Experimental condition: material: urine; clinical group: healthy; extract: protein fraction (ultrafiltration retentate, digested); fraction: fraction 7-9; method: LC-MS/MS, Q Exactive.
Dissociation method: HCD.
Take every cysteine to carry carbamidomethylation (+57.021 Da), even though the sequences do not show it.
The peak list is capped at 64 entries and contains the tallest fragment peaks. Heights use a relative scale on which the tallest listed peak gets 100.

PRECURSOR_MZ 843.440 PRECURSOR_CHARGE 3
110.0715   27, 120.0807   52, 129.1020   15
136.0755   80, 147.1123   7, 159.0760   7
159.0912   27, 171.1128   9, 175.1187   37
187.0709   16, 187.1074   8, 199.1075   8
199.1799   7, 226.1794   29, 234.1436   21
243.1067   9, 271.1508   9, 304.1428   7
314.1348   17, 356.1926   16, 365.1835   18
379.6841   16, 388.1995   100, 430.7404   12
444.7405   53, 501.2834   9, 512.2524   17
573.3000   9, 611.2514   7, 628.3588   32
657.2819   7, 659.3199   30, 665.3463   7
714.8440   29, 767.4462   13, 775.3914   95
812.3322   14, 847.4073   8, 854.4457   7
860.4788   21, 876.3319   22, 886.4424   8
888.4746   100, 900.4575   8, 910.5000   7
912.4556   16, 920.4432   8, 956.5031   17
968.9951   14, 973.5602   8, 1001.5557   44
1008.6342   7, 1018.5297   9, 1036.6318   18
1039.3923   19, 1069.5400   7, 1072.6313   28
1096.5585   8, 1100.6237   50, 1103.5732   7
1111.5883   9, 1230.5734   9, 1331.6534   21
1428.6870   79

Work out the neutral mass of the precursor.
2527.298 Da, i.e. (m/z − 1.00728) × 3.

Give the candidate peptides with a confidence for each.
NRPFLM(ox)IIVPTDTQNIFFMSK (0.99)

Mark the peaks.
888.4746 b(7); 388.1995 b(6)^2; 775.3914 b(6); 1428.6870 y(12); 444.7405 b(7)^2; 120.0807 imm. F; 1100.6237 b(9); 1001.5557 b(8); 628.3588 b(5); 659.3199 y(5); 714.8440 y(12)^2; 1072.6313 a(9); 860.4788 a(7); 234.1436 y(2); 1036.6318 b(9)-CH4SO; 365.1835 y(3); 314.1348 int. PTD; 512.2524 y(4); 356.1926 int. QNI; 379.6841 b(6)-NH3^2; 129.1020 y(1)-H2O; 501.2834 b(8)^2; 243.1067 int. QN; 171.1128 int. PT-CO; 1230.5734 y(10); 271.1508 b(2); 973.5602 a(8); 199.1075 int. PT; 886.4424 y(7); 147.1123 y(1); 657.2819 int. PTDTQN

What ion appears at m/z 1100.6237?
That's b(9) at m/z 1100.6237, in other words the first 9 residues (NRPFLMIIV), charge 1+.